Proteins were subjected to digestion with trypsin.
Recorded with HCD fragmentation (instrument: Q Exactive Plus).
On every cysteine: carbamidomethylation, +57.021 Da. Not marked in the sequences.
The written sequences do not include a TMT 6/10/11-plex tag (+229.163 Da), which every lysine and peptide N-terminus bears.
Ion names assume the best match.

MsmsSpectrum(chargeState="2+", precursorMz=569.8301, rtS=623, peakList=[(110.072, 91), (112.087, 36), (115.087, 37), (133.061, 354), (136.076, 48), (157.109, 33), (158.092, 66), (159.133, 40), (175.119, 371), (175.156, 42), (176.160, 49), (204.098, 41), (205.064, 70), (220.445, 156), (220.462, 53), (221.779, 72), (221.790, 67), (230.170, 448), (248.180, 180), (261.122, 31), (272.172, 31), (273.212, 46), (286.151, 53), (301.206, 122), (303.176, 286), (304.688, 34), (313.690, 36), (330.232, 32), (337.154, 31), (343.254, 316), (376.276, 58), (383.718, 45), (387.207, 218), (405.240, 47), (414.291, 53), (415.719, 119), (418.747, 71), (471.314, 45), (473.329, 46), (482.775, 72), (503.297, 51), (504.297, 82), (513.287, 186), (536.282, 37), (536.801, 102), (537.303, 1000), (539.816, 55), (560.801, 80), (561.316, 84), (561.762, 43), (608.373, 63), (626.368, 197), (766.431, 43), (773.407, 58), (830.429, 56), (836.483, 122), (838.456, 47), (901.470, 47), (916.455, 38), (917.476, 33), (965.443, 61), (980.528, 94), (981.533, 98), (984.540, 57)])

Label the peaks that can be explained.
175.119 = y1 | 303.176 = y2 | 838.456 = y7 | 301.206 = b1 | 414.291 = b2 | 471.314 = b3 | 608.373 = b4 | 304.688 = b4 2+ | 836.483 = b6 | 418.747 = b6 2+ | 482.775 = b7 2+ | 157.109 = y1-H2O | 158.092 = y1-NH3 | 286.151 = y2-NH3 | 273.212 = a1 | 561.316 = precursor-NH3 2+ | 110.072 = imm H | 112.087 = imm R-NH3 | 230.170 = intact tag

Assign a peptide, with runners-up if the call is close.
* ALGHVEQR - 0.98